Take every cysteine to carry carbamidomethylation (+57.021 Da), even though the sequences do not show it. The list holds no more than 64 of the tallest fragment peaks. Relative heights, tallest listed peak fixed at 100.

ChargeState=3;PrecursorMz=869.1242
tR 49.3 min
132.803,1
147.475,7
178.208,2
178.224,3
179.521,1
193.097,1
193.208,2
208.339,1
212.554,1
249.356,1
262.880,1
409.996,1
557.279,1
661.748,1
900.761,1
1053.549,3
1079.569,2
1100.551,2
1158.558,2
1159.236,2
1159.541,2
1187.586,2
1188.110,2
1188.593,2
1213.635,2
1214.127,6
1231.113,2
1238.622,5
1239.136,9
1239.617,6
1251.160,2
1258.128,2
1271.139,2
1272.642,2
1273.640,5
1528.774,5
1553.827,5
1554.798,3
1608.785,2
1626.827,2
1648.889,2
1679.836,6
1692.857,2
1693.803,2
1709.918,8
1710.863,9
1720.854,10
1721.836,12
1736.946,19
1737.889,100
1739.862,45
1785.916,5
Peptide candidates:
1) YLLTGEGAGTVFVIDEATGNIHVTK (prob. 0.90)
PTMs: none; Monoisotopic mass: 2604.3435 Da; Explained intensity: 6%; Order not fixed by the main ion series: T4-V11, F12-D15, E16-V23
Explained peaks: {"1053.549": "z10", "1079.569": "c11", "1100.551": "z22++", "1188.110": "c23++", "1213.635": "z24++", "1238.622": "c24++", "1553.827": "c15"}

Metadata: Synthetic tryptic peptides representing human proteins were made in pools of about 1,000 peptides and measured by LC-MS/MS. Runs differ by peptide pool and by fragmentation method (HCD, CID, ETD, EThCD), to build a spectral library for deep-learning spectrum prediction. Recorded for this sample: run type: standard; material: synthetic tryptic peptide pool. Setup: Orbitrap Fusion ETD, ETD. Source: synthetic peptides.